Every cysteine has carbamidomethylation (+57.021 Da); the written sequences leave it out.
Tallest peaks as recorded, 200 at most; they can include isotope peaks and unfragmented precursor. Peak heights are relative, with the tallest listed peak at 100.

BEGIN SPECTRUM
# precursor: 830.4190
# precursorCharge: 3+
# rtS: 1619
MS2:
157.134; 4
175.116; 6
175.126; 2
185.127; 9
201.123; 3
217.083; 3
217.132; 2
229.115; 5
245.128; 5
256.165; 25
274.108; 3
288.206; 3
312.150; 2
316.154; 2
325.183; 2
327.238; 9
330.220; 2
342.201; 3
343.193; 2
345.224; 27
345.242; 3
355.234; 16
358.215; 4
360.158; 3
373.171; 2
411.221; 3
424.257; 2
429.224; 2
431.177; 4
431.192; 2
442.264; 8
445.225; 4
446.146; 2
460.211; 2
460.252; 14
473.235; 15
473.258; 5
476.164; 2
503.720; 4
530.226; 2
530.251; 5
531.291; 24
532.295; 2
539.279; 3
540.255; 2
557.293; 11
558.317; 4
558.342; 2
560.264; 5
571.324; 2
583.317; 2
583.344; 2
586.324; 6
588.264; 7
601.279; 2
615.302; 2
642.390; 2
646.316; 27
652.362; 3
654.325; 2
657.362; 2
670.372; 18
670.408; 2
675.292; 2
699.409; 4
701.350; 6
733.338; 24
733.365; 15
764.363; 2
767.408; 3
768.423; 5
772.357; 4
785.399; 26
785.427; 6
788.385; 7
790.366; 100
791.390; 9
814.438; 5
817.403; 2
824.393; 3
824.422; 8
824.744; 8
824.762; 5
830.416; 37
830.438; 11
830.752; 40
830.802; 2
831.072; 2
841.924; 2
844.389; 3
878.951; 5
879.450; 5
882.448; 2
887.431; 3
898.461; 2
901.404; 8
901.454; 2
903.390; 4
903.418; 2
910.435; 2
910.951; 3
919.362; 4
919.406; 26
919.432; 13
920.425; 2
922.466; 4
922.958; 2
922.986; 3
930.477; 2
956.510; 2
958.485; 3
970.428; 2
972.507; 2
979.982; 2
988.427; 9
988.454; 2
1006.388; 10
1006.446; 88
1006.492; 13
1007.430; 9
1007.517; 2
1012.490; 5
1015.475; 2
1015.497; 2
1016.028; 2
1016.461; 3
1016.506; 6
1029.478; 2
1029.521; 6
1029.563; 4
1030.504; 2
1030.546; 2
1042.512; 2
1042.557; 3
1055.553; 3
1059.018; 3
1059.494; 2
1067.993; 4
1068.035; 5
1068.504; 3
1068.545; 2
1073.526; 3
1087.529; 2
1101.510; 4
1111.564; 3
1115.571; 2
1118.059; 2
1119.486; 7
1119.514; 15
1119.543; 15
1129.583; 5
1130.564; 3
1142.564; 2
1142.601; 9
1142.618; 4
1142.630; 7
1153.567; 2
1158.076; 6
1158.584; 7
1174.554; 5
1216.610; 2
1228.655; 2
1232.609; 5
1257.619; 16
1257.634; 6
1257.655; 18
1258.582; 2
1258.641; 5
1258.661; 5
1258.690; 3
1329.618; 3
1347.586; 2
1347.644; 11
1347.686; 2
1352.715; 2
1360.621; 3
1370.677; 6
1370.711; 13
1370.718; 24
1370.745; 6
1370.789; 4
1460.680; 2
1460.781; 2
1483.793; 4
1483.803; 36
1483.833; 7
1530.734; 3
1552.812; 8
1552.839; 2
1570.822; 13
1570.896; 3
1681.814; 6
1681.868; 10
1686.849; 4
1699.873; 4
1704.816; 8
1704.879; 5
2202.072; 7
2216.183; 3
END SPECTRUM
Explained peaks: a2 157.134, y1 175.116, b2 185.127, internal LS 201.123, internal SE 217.083, internal PF-CO 217.132, internal PF 245.128, b3 256.165, y2 288.206, a4 327.238, internal IDL 342.201, y3 345.224, b4 355.234, internal AVSD 373.171, b5-H2O 424.257, internal SDLD 431.177, b5 442.264, y9++ 460.211, y4 460.252, internal LDPF 473.235, y10++ 503.720, y5 531.291, y5 isotope 532.295, b6-H2O 539.279, b6 557.293, y11++ 560.264, internal PFIDL 586.324, y6 646.316, b7-H2O 652.362, b7 670.372, internal PFIDLL 699.409, y7 733.338, y8-H2O 772.357, b8 785.399, y8 790.366, prec-H2O+++ 824.422, prec-NH3+++ 824.744, prec-H2O+++ isotope 824.762, prec+++ 830.416, prec+++ isotope 830.752, b9 882.448, y9-H2O 901.404, y17++ 910.435, y9 919.406, y10-H2O 988.427, y10 1006.446, y19-H2O++ 1015.475, b10 1029.521, y20-H2O++ 1059.018, y20-NH3++ 1059.494, y20++ 1067.993, y20++ isotope 1068.504, y11-H2O 1101.510, y11 1119.514, b11 1142.601, y12 1232.609, b12 1257.634, b12 isotope 1258.641, y13-H2O 1329.618, y13 1347.644, b13-H2O 1352.715, b13 1370.718, b14 1483.803, b15-H2O 1552.812, b15 1570.822, b16-H2O 1681.868, y16-H2O 1686.849, b16 1699.873, y16 1704.816, b22 2202.072
Ranked matches:
1) ALAVSDLDPFIDLLSEGSDADGLR - 0.99
Modifications: none; Error: +0.7 ppm; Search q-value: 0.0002

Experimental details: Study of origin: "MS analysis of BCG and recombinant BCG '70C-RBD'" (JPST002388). Experimental condition: organism: Mycobacterium bovis BCG; medium: Sauton medium; extract: SDS-PAGE gel band, in-gel trypsin digest. Proteolysis was carried out with trypsin. The instrument in this experiment was TripleTOF 5600.